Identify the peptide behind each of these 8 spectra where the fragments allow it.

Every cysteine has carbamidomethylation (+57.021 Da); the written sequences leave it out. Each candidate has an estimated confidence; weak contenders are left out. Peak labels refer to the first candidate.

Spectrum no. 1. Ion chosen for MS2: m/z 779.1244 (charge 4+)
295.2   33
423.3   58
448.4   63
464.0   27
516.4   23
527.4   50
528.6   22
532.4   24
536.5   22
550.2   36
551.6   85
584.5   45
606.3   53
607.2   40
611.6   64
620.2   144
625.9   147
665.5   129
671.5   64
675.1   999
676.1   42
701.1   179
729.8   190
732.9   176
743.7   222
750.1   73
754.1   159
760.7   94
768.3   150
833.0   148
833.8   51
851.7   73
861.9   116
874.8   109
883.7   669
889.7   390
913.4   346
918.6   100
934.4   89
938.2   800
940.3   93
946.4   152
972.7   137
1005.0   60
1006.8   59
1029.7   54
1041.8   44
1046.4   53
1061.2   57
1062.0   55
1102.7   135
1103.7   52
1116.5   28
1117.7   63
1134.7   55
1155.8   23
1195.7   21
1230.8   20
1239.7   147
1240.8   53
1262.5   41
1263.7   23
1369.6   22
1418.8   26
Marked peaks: 448.4: y4, 625.9: y16+++, 675.1: y11++, 833.0: y14++, 874.8: b16-H2O++, 883.7: b16++, 889.7: y15++, 913.4: b24+++, 918.6: b8, 934.4: y24+++, 938.2: y16++, 946.4: b25+++, 972.7: y25+++, 1006.8: y17++, 1102.7: b10, 1103.7: b10 isotope, 1155.8: b20++, 1239.7: b11, 1240.8: b11 isotope, 1418.8: b25++
Candidate: TPDGEFRDIAHPINSDMRQEIQDAVMK
Conf.: 99%

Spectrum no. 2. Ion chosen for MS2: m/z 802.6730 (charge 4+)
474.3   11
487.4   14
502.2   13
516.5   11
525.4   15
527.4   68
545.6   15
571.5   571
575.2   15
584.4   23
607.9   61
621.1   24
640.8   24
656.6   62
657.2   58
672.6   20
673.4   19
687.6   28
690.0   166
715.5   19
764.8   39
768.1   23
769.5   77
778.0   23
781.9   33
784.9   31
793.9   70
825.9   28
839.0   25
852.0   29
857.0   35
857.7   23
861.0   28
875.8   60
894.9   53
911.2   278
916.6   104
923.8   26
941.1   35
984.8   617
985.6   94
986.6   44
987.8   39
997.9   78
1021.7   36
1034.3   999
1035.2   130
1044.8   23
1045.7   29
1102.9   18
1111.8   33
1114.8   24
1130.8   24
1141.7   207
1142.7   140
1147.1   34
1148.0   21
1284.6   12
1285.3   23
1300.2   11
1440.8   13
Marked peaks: 527.4: y5, 571.5: y11++, 690.0: b18+++, 769.5: y7, 825.9: b14++, 911.2: b16++, 916.6: y8, 984.8: b17++, 1034.3: b18++, 1141.7: y11, 1142.7: y11 isotope
Candidate: DTLIRHDVNEDNIDVAFVPGAFEIPLVAK
Conf.: 99%

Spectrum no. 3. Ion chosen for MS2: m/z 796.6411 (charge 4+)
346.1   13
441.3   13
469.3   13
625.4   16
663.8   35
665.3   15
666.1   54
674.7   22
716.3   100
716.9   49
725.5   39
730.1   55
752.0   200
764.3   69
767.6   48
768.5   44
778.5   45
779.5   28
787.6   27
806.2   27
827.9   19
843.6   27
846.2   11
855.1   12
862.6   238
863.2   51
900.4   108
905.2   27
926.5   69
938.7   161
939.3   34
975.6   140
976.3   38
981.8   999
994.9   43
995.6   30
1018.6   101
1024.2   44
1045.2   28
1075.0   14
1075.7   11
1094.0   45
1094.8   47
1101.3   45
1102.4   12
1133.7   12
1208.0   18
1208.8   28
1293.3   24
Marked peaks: 975.6: b8-H2O, 981.8: y17++
Candidate: QDFPKTEFEVIVVDDCSTDQTLQIVEK
Conf.: 60%

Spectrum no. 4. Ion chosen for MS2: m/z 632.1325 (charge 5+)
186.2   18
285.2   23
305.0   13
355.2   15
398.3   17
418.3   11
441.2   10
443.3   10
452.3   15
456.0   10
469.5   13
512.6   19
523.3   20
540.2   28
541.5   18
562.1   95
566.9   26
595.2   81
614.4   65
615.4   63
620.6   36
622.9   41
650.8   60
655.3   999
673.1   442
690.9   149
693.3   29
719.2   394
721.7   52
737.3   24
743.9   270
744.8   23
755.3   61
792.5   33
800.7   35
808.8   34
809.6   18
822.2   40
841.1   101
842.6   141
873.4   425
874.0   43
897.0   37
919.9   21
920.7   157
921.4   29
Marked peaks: 285.2: b3, 523.3: b6-NH3, 540.2: b6, 562.1: y10++, 755.3: y20+++, 841.1: y23+++ or y15-NH3++, 873.4: y24+++, 897.0: y25+++, 920.7: y26+++
Candidate: GQVLAAPGSITPHTEFKAEVYVLSKDEGGR
Conf.: 90%

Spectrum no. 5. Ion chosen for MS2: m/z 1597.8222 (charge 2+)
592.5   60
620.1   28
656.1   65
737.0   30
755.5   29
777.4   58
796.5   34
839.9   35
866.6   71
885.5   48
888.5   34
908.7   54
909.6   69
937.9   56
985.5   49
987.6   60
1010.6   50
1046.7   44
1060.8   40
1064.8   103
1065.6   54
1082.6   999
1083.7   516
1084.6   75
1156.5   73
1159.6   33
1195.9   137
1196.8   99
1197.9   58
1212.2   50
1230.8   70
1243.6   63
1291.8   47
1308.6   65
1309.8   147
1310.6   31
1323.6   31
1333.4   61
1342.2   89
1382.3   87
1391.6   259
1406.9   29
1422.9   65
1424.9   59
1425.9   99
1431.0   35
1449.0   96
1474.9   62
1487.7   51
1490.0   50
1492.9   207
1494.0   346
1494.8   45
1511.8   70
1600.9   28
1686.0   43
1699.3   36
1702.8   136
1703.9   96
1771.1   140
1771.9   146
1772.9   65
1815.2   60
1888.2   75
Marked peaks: 755.5: b8, 866.6: b9-H2O, 985.5: y9, 1082.6: y10, 1195.9: y11, 1196.8: y11 isotope, 1308.6: y12, 1309.8: b13, 1424.9: b14, 1474.9: y14-H2O, 1492.9: y14, 1686.0: b16-NH3, 1702.8: b16, 1703.9: b16 isotope, 1771.1: y16, 1771.9: y16 isotope
Candidate: VTVDVGIAEAKPEDYDALLIPGGFSPDHLR
Conf.: 90%

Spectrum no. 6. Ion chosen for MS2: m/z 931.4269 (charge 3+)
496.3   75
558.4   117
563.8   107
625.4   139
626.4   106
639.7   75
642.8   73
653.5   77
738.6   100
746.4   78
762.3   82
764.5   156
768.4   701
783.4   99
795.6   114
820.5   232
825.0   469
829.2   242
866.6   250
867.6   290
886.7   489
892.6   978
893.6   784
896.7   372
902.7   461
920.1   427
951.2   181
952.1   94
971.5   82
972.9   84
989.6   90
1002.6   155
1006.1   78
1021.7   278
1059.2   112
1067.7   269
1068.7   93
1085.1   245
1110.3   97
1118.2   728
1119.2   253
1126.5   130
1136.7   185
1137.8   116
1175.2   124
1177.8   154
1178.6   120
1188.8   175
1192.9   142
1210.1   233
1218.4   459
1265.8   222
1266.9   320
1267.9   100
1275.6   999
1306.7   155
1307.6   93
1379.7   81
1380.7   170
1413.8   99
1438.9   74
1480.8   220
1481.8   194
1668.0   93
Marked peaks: 558.4: b5, 563.8: b10++, 625.4: y5, 738.6: y6, 764.5: b13++, 795.6: y7, 825.0: y14-H2O++, 829.2: b14++, 886.7: b15++, 892.6: y8, 902.7: y15++, 951.2: b16++, 989.6: b9, 1021.7: y9, 1067.7: y18++, 1118.2: y19++, 1126.5: b10, 1136.7: y10, 1137.8: y10 isotope, 1177.8: b21++, 1218.4: y21++, 1265.8: y11, 1379.7: y12, 1413.8: b12, 1480.8: y13, 1481.8: y13 isotope
Candidate: DKNSITNESHWTNEDEPGLSVYEK
Conf.: 99%

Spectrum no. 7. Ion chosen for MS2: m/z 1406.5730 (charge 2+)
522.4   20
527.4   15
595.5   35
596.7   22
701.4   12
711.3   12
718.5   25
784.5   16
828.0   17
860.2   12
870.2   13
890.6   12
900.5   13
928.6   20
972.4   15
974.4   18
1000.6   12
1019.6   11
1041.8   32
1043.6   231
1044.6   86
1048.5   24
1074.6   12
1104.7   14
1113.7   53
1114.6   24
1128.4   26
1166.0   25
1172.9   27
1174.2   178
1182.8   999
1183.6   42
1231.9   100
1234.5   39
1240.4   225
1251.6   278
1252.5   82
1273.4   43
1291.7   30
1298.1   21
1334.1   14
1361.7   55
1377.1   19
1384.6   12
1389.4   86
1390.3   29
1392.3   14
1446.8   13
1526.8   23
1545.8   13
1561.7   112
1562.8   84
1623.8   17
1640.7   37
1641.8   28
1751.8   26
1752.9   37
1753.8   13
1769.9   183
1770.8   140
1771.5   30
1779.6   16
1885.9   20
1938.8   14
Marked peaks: 701.4: b6-NH3, 718.5: b6, 1043.6: b9, 1044.6: b9 isotope, 1182.8: y18++, 1234.5: y9-NH3, 1240.4: y19++, 1251.6: y9, 1252.5: y9 isotope, 1526.8: y11, 1561.7: b13, 1562.8: b13 isotope, 1640.7: y12, 1641.8: y12 isotope, 1751.8: y13-H2O, 1769.9: y13, 1770.8: y13 isotope
Candidate: FADDLRPLDENCDCYTCQNYSR
Conf.: 90%

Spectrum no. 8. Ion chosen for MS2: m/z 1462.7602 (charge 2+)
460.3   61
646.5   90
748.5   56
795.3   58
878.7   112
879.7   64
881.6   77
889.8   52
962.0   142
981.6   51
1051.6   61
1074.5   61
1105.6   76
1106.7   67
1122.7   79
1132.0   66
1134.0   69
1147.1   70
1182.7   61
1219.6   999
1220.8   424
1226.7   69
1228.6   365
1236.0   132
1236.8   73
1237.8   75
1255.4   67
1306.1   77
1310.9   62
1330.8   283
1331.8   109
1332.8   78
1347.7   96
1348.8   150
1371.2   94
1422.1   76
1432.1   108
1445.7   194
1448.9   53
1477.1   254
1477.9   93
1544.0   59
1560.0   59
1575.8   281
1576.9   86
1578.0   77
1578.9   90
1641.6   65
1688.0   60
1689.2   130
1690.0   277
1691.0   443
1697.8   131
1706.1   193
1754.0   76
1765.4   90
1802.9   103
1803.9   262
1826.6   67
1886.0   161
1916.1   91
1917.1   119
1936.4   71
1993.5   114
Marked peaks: 460.3: y4, 646.5: y6, 878.7: y8, 879.7: y8 isotope, 981.6: a10, 1219.6: y11, 1220.8: y11 isotope, 1228.6: y22++, 1236.0: b12, 1236.8: b12 isotope, 1330.8: y12-NH3, 1347.7: y12, 1432.1: b14-NH3, 1448.9: b14, 1477.1: y13, 1560.0: b15-H2O, 1575.8: y14, 1576.9: y14 isotope, 1688.0: b16-H2O, 1689.2: b16-NH3, 1690.0: y15, 1706.1: b16, 1802.9: y16, 1916.1: y17, 1917.1: y17 isotope
Candidate: LGDLAPTLLDLLNVEQPEDMTGESLIK
Conf.: 90%

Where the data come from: The material is from Staphylococcus aureus subsp. aureus str. Newman. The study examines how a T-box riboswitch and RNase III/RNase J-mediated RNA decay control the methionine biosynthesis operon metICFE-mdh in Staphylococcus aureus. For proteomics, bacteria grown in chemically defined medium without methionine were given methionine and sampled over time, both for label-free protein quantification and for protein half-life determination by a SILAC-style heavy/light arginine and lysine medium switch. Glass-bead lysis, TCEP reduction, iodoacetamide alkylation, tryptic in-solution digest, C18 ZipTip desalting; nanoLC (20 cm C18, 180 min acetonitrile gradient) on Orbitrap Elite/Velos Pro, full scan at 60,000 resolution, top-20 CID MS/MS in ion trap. Proteins were cut into peptides with trypsin. Fragment m/z values are accurate only to about 0.5.